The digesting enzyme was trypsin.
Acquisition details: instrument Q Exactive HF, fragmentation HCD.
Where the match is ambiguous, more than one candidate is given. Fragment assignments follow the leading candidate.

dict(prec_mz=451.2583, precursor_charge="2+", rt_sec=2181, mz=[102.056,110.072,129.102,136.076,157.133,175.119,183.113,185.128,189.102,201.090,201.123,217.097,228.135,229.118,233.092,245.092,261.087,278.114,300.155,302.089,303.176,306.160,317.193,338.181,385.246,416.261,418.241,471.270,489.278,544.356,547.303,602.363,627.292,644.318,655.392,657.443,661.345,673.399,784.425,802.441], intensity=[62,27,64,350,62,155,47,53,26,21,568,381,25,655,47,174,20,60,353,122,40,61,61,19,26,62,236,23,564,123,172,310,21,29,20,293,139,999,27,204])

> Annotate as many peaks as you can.
102.056	Imm-E
157.133	internal AL-CO
175.119	y1
185.128	internal AL
201.123	a2
229.118	b2
300.155	b3
317.193	y3
418.241	y4
471.270	y5-H2O
489.278	y5
602.363	y6
655.392	y7-H2O
673.399	y7
784.425	y8-H2O
802.441	y8

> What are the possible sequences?
VEALATAAR - confident

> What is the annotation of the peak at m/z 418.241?
At m/z 418.241 the ion is y4, which denotes the last 4 residues (TAAR), charge 1+.

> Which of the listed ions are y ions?
y1, y3, y4, y5, y6, y7 and y8.

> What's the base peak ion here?
Identity of m/z 673.399: y7 - the last 7 residues (ALATAAR), charge 1+.

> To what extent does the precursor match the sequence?
The error is -0.9 ppm relative to the theoretical m/z of 451.2587.